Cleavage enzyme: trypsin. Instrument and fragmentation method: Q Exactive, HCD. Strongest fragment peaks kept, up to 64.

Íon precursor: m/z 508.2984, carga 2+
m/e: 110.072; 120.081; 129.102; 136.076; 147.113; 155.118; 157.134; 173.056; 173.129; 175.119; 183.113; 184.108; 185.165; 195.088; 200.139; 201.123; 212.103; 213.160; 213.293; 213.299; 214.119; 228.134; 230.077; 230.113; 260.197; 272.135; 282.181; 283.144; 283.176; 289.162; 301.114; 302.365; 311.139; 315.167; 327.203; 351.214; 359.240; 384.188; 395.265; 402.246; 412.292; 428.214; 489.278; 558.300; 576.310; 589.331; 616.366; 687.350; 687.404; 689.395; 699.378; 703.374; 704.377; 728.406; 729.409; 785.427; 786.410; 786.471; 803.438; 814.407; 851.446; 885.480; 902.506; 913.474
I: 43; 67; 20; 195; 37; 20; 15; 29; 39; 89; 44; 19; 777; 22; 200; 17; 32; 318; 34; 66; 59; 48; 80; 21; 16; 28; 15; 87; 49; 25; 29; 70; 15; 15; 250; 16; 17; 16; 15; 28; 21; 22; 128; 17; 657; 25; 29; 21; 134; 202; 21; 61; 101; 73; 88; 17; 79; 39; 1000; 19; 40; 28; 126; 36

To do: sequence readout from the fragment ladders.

The precursor m/z of 508.2984 at charge 2+ translates to a neutral mass of 1014.582 Da.

y series, C-terminal residue first, counted from water plus a proton (19.018):
y1 175.119: +156.101 = R
y2 289.162: +114.043 = N
y3 402.246: +113.084 = L/I
y4 489.278: +87.032 = S
y5 576.310: +87.032 = S
y6 689.395: +113.085 = L/I
y7 803.438: +114.043 = N
y8 902.506: +99.068 = V
From: last y ion; to: whole peptide (MH+); difference: 113.08 = L/I

For the b series, read from the N-terminus and start from a proton (1.007):
b2 213.160: +212.153 = a gap, perhaps L/I + V
b3 327.203: +114.043 = N

matched_peptide = IVNISSINR; calculated_mass = 1014.582 Da. These steps cannot tell L from I.

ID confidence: confident, 99%
Assignments:
ion	m/z
y7	803.438
a2	185.165
y5	576.310
b2	213.160
b3	327.203
y6	689.395
internal NI-28	200.139
y4	489.278
y8	902.506
y1	175.119
y7-17	786.410
internal VN	214.119
internal NI	228.134
internal IS-18	183.113
internal IS-28	173.129
y8-17	885.480
y3	402.246
y2-17	272.135
y2	289.162
y7-18	785.427
y5-18	558.300
internal IS	201.123
internal NIS	315.167